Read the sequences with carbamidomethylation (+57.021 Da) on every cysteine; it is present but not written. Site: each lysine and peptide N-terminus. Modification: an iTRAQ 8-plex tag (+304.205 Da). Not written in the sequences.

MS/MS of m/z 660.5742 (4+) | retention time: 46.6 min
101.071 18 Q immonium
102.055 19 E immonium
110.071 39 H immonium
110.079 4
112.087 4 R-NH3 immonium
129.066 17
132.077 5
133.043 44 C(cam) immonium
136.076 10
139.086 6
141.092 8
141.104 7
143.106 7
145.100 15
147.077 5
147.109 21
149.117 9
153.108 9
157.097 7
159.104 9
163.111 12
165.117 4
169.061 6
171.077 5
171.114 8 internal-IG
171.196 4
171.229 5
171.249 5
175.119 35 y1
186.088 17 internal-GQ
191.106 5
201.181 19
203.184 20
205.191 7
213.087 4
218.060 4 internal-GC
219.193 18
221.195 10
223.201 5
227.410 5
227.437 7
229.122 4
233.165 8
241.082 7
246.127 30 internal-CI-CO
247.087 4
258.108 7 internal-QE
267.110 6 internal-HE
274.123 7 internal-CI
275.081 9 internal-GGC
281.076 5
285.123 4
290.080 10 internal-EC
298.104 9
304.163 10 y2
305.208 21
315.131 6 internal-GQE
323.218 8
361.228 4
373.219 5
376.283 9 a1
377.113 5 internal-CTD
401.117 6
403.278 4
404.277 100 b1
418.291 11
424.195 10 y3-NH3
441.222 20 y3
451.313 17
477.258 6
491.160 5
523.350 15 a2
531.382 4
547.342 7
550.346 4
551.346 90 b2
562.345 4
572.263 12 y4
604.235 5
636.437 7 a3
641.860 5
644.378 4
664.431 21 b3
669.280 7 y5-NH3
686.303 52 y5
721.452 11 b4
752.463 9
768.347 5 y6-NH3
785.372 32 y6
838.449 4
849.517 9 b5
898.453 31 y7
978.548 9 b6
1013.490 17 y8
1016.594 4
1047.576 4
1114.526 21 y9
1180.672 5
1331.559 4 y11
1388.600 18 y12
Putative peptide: VFIGQECIGGCTDLVNMHER
Estimated confidence: almost certain
Lower-ranked matches: none close
Mods: only the fixed ones
Elemental formula: C104[13C]7H179N32[15N]O35S3
Theoretical neutral mass: 2638.2609 Da
Explained intensity: 62%
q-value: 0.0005
Stretches of unproven order: C7-I8, G10-C11

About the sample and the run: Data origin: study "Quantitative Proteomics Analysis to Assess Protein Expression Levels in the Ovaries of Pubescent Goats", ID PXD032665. The biological source of the sample is Capra hircus. Sample details: strain: Anhui white goat; material: ovary; itraq mix: prepubertal and pubertal ovaries. The proteins underwent trypsin digestion. MS/MS acquired on Q Exactive HF.